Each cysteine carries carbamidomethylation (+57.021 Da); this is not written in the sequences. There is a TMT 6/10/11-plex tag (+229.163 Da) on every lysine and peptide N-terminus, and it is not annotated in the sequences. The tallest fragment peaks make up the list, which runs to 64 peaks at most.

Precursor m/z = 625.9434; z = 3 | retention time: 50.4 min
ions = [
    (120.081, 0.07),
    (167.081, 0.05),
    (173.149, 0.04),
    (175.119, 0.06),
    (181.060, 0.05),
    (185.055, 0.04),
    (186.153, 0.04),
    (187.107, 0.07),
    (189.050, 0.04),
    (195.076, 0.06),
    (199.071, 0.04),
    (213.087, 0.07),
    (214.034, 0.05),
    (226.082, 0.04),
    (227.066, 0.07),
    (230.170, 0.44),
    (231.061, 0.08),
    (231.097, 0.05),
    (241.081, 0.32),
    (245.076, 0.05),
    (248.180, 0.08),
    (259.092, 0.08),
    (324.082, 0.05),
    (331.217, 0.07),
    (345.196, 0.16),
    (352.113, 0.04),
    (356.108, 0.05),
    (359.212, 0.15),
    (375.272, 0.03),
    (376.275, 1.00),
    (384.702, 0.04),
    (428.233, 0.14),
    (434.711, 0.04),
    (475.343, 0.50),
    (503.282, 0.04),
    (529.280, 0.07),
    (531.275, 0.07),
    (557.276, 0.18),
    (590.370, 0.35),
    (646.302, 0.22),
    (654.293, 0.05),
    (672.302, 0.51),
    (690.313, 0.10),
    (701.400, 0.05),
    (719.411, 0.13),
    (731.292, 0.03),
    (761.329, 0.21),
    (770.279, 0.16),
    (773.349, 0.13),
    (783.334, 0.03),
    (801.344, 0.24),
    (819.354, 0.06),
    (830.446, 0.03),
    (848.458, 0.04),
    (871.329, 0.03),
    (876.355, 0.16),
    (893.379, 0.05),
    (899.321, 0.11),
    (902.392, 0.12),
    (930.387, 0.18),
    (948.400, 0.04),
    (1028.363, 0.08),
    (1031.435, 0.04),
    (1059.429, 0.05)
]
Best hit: ES(ph)EDEEEEDVK [confident, 99%]
Chemical formula: C68[13C]8H121N14[15N]2O36P; Calculated monoisotopic mass: 1874.8076 Da; Bonds covered: 8 of 10; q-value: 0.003; Organism: Homo sapiens; Termini: one end was not made by the enzyme; Residues the ladder does not order: S2-D4
Fragment annotation: y1 (376.275) | b4-H3PO4 (672.302) | y2 (475.343) | intact tag (230.170) | y3 (590.370) | internal EE-H2O (241.081) | b5-H3PO4 (801.344) | b3-H3PO4 (557.276) | b6-H3PO4 (930.387) | b4 (770.279) | b1 (359.212) | b2-H3PO4 (428.233) | y4 (719.411) | b5 (899.321) | internal EE (259.092) | b6 (1028.363) | internal ED-H2O (227.066) | a1 (331.217) | b7-H3PO4 (1059.429) | internal ED (245.076) | y4-H2O (701.400) | internal EE-CO (231.097) | y5 (848.458) | y5-H2O (830.446) | a5 (871.329)

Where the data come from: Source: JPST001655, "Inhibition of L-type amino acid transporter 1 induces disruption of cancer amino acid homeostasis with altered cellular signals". The sample originates from Homo sapiens. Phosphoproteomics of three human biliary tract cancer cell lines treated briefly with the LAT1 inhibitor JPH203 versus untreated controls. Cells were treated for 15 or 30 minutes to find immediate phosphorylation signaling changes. The sample: material: biliary tract cancer cells; strain: KKU-100; time: 15 min; extract: Fe(III)-IMAC phosphopeptide enrichment. The digesting enzyme was trypsin. Mass spectrometer used: Q Exactive.